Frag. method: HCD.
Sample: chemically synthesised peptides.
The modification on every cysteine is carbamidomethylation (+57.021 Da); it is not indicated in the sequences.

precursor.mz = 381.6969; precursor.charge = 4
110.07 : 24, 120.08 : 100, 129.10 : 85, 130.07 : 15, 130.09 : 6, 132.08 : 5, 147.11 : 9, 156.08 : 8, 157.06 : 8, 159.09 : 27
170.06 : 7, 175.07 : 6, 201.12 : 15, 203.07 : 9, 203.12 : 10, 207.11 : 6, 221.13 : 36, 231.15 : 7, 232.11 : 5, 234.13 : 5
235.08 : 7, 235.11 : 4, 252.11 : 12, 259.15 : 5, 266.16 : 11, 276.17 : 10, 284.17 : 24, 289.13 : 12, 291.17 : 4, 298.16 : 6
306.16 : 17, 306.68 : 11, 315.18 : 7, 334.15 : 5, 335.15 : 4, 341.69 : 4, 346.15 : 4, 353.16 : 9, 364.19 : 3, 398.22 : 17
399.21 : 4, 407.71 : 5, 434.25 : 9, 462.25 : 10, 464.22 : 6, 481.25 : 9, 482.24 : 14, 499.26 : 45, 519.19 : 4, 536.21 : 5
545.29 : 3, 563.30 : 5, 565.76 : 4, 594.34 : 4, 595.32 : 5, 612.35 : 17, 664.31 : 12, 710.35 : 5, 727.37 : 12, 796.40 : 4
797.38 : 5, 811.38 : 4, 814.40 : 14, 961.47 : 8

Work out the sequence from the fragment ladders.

The 4+ precursor at m/z 381.6969 corresponds to a neutral mass of 1522.758 Da.

y series, C-terminal residue first, counted from water plus a proton (19.018):
y1 147.11: +128.09 = K
y2 284.17: +137.06 = H
y3 398.22: +114.05 = N
y4 499.26: +101.04 = T
y5 612.35: +113.09 = L/I
y6 727.37: +115.02 = D
y7 814.40: +87.03 = S
y8 961.47: +147.07 = F
What remains between the final y ion and the whole peptide (MH+)? 562.30 = a gap, left open

Partial sequence: <562.30>FSDLTNHK. Any L could be I.

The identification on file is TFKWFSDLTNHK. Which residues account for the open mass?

562.30 = TFKW (calculated 562.290)
Peptide mass: 1522.757 Da (calculated).

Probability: 0.99
Explained peaks: 147.11 y1, 284.17 y2, 398.22 y3, 499.26 y4, 612.35 y5, 306.68 y5^2+, 727.37 y6, 364.19 y6^2+, 814.40 y7, 407.71 y7^2+, 961.47 y8, 481.25 y8^2+, 563.30 b4, 129.10 y1-H2O, 130.09 y1-NH3, 266.16 y2-H2O, 482.24 y4-NH3, 594.34 y5-H2O, 595.32 y5-NH3, 710.35 y6-NH3, 796.40 y7-H2O, 565.76 y9-NH3^2+, 545.29 b4-H2O, 221.13 a2, 175.07 int. SD-CO, 203.07 int. SD, 207.11 int. FS-CO, 235.11 int. FS, 252.11 int. NH, 276.17 int. FK, 306.16 int. WF-CO, 315.18 int. KW, 334.15 int. WF, 335.15 int. TNH-H2O, 353.16 int. TNH, 462.25 int. FKW, 110.07 imm H, 120.08 imm F, 159.09 imm W